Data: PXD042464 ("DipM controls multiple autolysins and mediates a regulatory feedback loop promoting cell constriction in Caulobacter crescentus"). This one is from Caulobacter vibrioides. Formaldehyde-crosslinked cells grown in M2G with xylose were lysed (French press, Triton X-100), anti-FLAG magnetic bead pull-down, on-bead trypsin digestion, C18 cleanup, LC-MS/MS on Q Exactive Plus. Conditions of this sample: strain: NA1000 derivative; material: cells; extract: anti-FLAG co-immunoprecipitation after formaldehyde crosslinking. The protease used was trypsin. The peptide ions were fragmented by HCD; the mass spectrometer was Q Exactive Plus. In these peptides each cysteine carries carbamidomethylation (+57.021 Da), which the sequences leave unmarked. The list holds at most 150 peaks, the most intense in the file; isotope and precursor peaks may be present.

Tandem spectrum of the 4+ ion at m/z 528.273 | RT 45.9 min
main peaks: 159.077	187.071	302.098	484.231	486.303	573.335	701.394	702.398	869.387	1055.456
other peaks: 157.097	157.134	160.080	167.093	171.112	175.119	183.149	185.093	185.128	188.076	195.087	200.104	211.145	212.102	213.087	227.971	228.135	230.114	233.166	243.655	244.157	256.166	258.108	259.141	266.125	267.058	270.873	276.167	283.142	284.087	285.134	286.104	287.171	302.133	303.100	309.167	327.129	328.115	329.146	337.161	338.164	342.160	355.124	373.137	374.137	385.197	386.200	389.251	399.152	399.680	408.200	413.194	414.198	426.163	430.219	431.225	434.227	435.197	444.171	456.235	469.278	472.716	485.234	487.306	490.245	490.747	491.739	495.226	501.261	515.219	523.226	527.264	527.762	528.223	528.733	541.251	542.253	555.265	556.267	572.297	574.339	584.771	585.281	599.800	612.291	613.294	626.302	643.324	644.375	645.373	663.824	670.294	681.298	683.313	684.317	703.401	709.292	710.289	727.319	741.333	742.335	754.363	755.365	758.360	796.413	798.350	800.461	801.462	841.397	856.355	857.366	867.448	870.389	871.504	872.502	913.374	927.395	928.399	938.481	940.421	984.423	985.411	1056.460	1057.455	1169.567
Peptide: DADAAAGHFAQIAAVGASPITR, probability 0.99
Calculated mass: 2109.0603 Da | Bonds covered: 18 of 21 | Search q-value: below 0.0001 | Protein: Soluble lytic murein transglycosylase SdpA (sdpA, A0A0H3C7P1) | Species: Caulobacter vibrioides | Neutral mass: 2109.063 Da
Peak labels:
  175.119 y1 +R
  276.167 y2 +T
  389.251 y3 +I
  486.303 y4 +P
  243.655 y4++
  573.335 y5 +S
  287.171 y5++
  644.375 y6 +A
  701.394 y7 +G
  800.461 y8 +V
  871.504 y9 +A
  187.071 b2 +DA
  302.098 b3 +D
  373.137 b4 +A
  444.171 b5 +A
  709.292 b8 +AGH
  856.355 b9 +F
  927.395 b10 +A
  1055.456 b11 +Q
  584.771 b12++ +I
  259.141 y2-NH3
  469.278 y4-NH3
  284.087 b3-H2O
  355.124 b4-H2O
  426.163 b5-H2O
  159.077 a2
  681.298 a8
  157.097 VG internal
  157.134 IA-CO internal
  167.093 GH-CO internal
  171.112 AV internal
  183.149 PI-CO internal
  185.093 SP internal
  185.128 IA internal
  195.087 GH internal
  200.104 AQ internal
  211.145 PI internal
  228.135 AVG internal
  256.166 IAA internal
  258.108 ADA internal
  266.125 AGH internal
  285.134 HF internal
  329.146 ADAA internal
  337.161 AAGH internal
  413.194 AGHF internal
  484.231 HFAQ internal
  160.080 a2 isotope
  188.076 b2 isotope
  244.157 y4++ isotope
  303.100 b3 isotope
  338.164 AAGH internal isotope
  374.137 b4 isotope
  414.198 AGHF internal isotope
  485.234 HFAQ internal isotope
  487.306 y4 isotope
  574.339 y5 isotope
  645.373 y6 isotope
  702.398 y7 isotope
  703.401 y7 2nd isotope
  801.462 y8 isotope
  872.502 y9 isotope
  928.399 b10 isotope
  1056.460 b11 isotope
  1057.455 b11 2nd isotope